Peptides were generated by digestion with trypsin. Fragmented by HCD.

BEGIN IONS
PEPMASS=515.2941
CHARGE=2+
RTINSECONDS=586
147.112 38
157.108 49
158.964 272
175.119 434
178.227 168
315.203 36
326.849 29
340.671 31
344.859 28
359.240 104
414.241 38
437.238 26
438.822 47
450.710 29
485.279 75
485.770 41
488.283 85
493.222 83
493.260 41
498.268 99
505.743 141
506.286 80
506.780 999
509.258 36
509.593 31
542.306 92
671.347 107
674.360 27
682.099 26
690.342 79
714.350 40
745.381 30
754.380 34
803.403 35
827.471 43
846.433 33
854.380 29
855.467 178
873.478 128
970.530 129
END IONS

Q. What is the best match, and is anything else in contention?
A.
#1 RKQEEALR	very high

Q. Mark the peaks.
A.
175.12	y1 +R
359.24	y3 +AL
488.28	y4 +E
745.38	y6 +QE
873.48	y7 +K
437.24	y7(2+)
542.31	b4
671.35	b5 +E
855.47	b7 +AL
157.11	y1-18
827.47	a7
506.29	precursor-18(2+)
506.78	precursor-17(2+)

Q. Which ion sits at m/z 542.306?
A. The annotation at m/z 542.306 is b4, which stands for the first 4 residues (RKQE), charge 1+.

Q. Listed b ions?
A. b4, b5 and b7.